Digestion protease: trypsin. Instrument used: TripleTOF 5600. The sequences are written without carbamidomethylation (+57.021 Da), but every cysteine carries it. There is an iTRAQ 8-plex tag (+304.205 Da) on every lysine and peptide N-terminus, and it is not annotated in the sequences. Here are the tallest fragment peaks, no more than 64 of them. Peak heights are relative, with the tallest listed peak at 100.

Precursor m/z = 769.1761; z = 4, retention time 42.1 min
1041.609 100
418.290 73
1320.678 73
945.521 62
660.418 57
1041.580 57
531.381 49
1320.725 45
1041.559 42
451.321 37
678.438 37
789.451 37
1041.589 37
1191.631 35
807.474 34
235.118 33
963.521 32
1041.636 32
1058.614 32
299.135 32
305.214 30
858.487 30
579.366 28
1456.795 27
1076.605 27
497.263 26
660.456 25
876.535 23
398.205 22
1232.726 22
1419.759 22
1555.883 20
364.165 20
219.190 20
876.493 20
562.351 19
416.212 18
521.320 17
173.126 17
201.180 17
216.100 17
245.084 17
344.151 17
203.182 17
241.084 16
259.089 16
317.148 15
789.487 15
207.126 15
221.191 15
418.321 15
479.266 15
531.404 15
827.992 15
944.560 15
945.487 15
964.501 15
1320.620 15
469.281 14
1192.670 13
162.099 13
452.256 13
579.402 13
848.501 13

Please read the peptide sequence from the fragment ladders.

The precursor sits at m/z 769.1761 with charge 4+, so the neutral mass is 3072.675 Da.

y series, read from the C-terminus, starting from water plus a proton (19.018):
y1 451.321: +432.303 = K(+304.21)
y2 579.366: +128.045 = Q
y3 678.438: +99.072 = V
y4 807.474: +129.036 = E
y ion 1456.795: +649.321 = a gap (residues unknown)
Between the last y ion and the whole peptide (MH+): 1616.89 = a gap (residues unknown)

b ladder as read from the N-terminus, with a proton (1.007) as the base:
b1 418.290: +417.283 = L/I with the terminal +304.21
b2 531.381: +113.091 = L/I
b3 660.418: +129.037 = E
b4 789.451: +129.033 = E
b5 876.493: +87.042 = S
b6 963.521: +87.028 = S
b7 1076.605: +113.084 = L/I
b8 1191.631: +115.026 = D
b9 1320.678: +129.047 = E
b10 1419.759: +99.081 = V

b 1419.759 plus y 1456.795 differs from the neutral mass plus two protons by 198.14 = possibly V + V

So far the sequence reads LLEESSLDEV<gap 198.14><gap 649.321>EVQK, with masses in place of the unread parts. I and L are not distinguished.

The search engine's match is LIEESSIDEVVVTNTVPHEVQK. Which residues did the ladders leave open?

198.14: VV, 198.137 by calculation
649.321: TNTVPH, 649.318 by calculation
Total: 3072.680 Da calculated, 3072.675 Da from the precursor.

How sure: almost certain, 99%
Assignments: {"int PH": 235.118, "int EE": 259.089, "int VTNT": 416.212, "b1": 418.290, "y1": 451.321, "b2": 531.381, "y2-NH3": 562.351, "y2": 579.366, "b3": 660.418, "y3": 678.438, "b4": 789.451, "y4-H2O": 789.487, "y4": 807.474, "a5": 848.501, "b5-H2O": 858.487, "b5": 876.493, "y5": 944.560, "b6-H2O": 945.521, "b6": 963.521, "y6": 1041.609, "b7-H2O": 1058.614, "b7": 1076.605, "b8": 1191.631, "b9": 1320.678, "b10": 1419.759, "y10": 1456.795, "y11": 1555.883}